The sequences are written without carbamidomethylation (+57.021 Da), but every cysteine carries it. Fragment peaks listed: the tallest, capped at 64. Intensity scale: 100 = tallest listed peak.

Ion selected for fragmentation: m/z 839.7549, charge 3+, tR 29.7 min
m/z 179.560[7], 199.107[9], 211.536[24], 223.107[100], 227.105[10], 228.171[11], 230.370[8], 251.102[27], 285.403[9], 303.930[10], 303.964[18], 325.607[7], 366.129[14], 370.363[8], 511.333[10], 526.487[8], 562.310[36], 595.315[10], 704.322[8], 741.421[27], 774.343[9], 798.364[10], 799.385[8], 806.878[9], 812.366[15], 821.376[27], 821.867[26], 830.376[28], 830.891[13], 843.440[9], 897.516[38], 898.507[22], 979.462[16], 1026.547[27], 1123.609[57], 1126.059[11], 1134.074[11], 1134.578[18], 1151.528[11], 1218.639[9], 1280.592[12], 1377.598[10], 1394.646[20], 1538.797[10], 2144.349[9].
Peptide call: SYDTGEVKVTAENPEGVTEHKVK, 0.90
Modifications: none; Formula: C108H173N29O40; Error: +1.4 ppm; Protein match: Titin (Ttn, A2ASS6); Location: 1910-1932; Organism: Mus musculus; Neutral mass: 2516.243 Da; Order not shown by the fragments: S1-Y2, T4-V9, T10-E12, G16-V17, T18-E19, H20-K23
Peak assignments:
199.11,int(PE-CO)
223.11,a2
227.11,int(PE)
228.17,y2-H2O
251.10,b2
366.13,b3
511.33,y4
562.31,y10 2+
741.42,y6
830.38,b16-H2O 2+
897.52,y8
979.46,b9
1026.55,y9
1123.61,y10
1134.07,y21 2+
1134.58,y21 2+ iso1
1280.59,b12
1377.60,b13-NH3
1394.65,b13
1538.80,y14

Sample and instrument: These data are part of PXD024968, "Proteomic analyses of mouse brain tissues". The specimen is from Mus musculus. Enzyme: trypsin. Acquired on Q Exactive HF with HCD.